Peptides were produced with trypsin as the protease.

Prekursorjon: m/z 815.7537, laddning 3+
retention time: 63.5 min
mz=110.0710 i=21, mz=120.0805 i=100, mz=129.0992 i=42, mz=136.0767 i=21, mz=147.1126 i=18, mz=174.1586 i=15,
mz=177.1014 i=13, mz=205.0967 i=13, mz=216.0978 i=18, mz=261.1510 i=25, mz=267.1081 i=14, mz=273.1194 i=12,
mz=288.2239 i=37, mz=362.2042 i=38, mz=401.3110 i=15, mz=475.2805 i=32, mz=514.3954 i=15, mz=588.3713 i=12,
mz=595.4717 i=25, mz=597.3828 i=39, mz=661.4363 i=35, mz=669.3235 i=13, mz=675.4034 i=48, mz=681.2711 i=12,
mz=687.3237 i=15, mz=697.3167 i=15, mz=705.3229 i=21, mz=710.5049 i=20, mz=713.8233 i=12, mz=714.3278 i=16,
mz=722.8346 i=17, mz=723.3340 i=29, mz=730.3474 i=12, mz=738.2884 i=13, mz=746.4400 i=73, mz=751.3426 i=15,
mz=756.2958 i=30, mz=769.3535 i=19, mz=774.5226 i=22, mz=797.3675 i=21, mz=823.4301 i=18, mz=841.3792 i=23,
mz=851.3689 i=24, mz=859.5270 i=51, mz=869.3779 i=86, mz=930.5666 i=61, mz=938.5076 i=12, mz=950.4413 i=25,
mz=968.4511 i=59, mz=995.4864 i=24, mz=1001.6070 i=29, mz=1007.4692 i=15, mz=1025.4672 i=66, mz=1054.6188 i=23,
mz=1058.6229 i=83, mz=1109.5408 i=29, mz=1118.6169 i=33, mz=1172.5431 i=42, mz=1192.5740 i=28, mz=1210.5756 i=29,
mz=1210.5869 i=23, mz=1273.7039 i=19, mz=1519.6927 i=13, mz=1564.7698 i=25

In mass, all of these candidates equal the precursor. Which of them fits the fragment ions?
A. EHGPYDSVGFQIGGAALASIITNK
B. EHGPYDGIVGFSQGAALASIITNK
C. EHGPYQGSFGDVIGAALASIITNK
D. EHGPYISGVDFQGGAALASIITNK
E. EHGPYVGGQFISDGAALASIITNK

Selected: B, EHGPYDGIVGFSQGAALASIITNK.

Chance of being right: 0.99
Marked peaks:
ion	m/z
imm. H	110.0710
imm. F	120.0805
imm. Y	136.0767
y1	147.1126
int. GF-CO	177.1014
int. GF	205.0967
int. SQ	216.0978
y2	261.1510
b2	267.1081
int. SQG	273.1194
y3	362.2042
y4	475.2805
y5	588.3713
y6	675.4034
b6-H2O	681.2711
b14-H2O^2	713.8233
b14-H2O^2 M+1	714.3278
b14^2	722.8346
b14^2 M+1	723.3340
b7-H2O	738.2884
y7	746.4400
b7	756.2958
a8	841.3792
b8-H2O	851.3689
y8	859.5270
b8	869.3779
y9	930.5666
b9-H2O	950.4413
b9	968.4511
y10	1001.6070
b10-H2O	1007.4692
b10	1025.4672
y11	1058.6229
b11	1172.5431
y13	1273.7039